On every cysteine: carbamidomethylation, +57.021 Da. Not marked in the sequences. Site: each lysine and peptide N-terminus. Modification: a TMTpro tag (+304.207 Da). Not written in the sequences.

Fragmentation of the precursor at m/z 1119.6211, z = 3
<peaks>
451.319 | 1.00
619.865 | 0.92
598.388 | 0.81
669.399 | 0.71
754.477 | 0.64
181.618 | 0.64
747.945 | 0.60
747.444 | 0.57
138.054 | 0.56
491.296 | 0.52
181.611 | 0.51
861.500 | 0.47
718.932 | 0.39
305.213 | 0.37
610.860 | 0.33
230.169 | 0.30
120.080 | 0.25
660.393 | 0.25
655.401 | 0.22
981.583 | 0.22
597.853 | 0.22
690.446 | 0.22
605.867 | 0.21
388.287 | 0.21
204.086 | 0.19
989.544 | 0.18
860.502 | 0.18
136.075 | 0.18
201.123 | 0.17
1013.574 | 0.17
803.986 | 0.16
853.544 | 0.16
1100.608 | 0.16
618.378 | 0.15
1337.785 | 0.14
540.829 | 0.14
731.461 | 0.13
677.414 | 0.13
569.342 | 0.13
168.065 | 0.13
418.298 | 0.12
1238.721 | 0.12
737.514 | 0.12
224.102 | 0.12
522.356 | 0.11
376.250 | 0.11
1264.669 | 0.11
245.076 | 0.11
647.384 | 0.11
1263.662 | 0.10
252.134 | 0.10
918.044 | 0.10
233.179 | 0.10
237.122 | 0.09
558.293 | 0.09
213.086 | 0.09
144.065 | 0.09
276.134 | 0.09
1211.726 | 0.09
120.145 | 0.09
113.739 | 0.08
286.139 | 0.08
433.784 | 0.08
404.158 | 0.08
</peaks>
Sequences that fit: {"KEDVGTVVGIDLGTTYSCVGVFK": "firm"}
Modifications: only the fixed ones; Precursor mass error: -3.1 ppm; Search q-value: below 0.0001; Protein match: Endoplasmic reticulum chaperone BiP (HSPA5, P11021); Observed mass: 3355.841 Da; Residues the ladder does not order: G13-T15, G20-V21
Peak labels:
451.319  y1
619.865  b6²⁺
598.388  y2
669.399  b7²⁺
754.477  y4
747.945  b9²⁺ iso1
747.444  b9²⁺
491.296  b3²⁺
861.500  b11²⁺
718.932  b8²⁺
305.213  whole tag
610.860  b6-H2O²⁺
120.080  immonium F
660.393  b7-H2O²⁺
981.583  b3
136.075  immonium Y
201.123  internal TV
1013.574  y6
803.986  b10²⁺
853.544  y5
1100.608  y7
1337.785  b7
540.829  b4²⁺
569.342  b5²⁺
1238.721  b6
737.514  b1
1264.669  y8 iso1
245.076  internal ED
1263.662  y8
918.044  b12²⁺
286.139  internal GID
433.784  b2²⁺
404.158  internal SCVG

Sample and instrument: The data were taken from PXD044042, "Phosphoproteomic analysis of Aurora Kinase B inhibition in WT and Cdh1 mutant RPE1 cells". Organism: Homo sapiens. Conditions of this sample: strain: RPE1; material: cells; tmt mix: wild type and Cdh1 mutant, barasertib and untreated. The proteins were cleaved with trypsin. Fragmentation was carried out by HCD, with Orbitrap Eclipse as the instrument.